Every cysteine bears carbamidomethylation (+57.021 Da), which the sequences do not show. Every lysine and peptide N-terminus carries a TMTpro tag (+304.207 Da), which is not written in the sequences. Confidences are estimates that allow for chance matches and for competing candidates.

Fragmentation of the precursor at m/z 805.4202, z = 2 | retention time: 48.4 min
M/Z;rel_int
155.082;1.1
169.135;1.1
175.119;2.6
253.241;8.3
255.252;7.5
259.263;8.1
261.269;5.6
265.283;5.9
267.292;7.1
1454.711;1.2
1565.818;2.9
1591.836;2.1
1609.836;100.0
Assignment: ETTTSGPVGATER, 60%
Peaks accounted for:
| m/z | ion |
|---|---|
| 175.119 | y1+ |
| 1609.836 | precursor+ |

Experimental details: Derived from Cricetulus griseus. The sample: run type: fraction series; strain: CHO-K1 GS; material: cells; extract: tryptic peptides, high pH reversed-phase fraction; fraction: fraction 1. The digesting enzyme was trypsin. Acquisition was done on timsTOF Pro.